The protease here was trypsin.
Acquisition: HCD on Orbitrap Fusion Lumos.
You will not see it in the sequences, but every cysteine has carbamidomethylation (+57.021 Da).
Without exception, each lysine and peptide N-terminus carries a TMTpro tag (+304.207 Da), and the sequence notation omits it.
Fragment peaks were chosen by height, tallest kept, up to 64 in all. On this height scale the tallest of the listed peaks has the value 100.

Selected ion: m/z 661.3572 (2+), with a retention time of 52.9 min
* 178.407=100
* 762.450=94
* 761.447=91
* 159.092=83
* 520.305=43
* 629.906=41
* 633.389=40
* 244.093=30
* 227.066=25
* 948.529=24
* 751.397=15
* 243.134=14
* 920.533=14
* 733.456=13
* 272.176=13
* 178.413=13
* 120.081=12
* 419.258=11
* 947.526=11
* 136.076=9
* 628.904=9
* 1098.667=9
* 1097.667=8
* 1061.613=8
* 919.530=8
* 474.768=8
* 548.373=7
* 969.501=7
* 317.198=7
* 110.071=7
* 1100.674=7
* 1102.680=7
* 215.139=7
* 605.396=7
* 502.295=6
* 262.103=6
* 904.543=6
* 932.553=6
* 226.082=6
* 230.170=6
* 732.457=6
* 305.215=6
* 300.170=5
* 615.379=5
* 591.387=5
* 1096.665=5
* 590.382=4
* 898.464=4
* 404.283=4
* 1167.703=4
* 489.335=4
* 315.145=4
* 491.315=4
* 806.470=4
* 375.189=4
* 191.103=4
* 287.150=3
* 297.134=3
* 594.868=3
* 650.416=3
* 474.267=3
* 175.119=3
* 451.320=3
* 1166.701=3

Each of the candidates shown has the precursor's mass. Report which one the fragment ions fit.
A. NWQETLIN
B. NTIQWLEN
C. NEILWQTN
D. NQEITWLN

Chosen: B (NTIQWLEN). A count of matched b and y ions gives 1 for A, 7 for B, 1 for C and 1 for D.

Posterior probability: 0.98
Fragment assignments: imm W = 159.092; y2-H2O = 244.093; y2 = 262.103; tag ion = 305.215; y3 = 375.189; b1 = 419.258; b2-H2O = 502.295; b2 = 520.305; a3 = 605.396; b3-H2O = 615.379; b3 = 633.389; a4 = 733.456; b4 = 761.447; a5 = 919.530; b5 = 947.526